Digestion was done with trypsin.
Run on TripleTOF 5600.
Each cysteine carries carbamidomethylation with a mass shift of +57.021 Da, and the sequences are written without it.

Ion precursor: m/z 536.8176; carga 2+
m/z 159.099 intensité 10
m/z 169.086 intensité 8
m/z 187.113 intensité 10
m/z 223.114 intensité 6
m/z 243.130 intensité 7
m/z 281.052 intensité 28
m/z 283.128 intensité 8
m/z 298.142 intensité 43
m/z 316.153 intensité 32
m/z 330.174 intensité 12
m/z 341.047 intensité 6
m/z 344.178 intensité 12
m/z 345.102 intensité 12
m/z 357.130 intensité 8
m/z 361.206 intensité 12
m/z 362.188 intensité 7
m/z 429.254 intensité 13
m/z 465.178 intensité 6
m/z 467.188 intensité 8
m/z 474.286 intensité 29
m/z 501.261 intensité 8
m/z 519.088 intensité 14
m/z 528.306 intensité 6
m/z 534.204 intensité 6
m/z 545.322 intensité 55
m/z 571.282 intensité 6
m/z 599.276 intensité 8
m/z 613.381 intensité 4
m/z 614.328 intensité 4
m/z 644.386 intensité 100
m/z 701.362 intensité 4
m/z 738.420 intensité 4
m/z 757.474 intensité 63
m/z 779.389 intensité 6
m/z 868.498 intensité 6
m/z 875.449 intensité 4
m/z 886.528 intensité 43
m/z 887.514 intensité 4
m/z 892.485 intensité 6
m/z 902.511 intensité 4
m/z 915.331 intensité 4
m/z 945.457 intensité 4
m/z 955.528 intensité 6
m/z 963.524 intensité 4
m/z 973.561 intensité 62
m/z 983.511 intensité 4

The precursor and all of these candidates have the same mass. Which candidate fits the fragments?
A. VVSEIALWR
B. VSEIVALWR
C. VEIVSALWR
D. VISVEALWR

Candidate B.

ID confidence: 0.99
Assignments: 187.113 = b2; 298.142 = b3-H2O; 316.153 = b3; 344.178 = y2-NH3; 361.206 = y2; 474.286 = y3; 528.306 = b5; 545.322 = y4; 644.386 = y5; 757.474 = y6; 868.498 = y7-H2O; 886.528 = y7; 955.528 = y8-H2O; 973.561 = y8